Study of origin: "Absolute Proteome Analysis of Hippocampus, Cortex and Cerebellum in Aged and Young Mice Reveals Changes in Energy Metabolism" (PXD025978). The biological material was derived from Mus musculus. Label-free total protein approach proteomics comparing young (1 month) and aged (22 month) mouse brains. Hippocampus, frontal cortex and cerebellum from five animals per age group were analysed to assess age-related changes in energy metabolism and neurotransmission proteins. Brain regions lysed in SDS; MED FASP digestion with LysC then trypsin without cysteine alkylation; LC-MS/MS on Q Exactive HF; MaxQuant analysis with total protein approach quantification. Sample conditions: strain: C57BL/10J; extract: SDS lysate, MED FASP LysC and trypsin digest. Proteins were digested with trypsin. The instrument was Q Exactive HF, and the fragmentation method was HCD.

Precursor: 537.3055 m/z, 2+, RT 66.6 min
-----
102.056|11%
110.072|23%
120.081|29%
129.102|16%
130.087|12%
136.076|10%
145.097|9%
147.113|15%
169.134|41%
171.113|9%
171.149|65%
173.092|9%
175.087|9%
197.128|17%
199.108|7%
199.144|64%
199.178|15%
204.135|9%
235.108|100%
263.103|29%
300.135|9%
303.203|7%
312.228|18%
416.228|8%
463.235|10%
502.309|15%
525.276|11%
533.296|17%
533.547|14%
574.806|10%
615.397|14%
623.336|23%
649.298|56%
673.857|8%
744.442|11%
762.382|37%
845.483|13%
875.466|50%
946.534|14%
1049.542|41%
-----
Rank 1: VVLLGEGCVGK (prob. 0.99)
Explained intensity: 42% | Bonds covered: 7 of 10 | Organism: Mus musculus | Measured neutral mass: 1072.596 Da
Marked peaks:
ion	m/z
y1	147.113
y2	204.135
y3	303.203
y5	463.235
y7	649.298
y8	762.382
y9	875.466
b2	199.144
b3	312.228
y1-H2O	129.102
y1-NH3	130.087
a2	171.149
Imm-E	102.056
Probably co-isolated: DFTPVCTTELGRAAK/3 at m/z 536.94, with b2 263.103, y5 502.309, y6 615.397, y7 744.442, y8 845.483, y9 946.534, y10 1049.542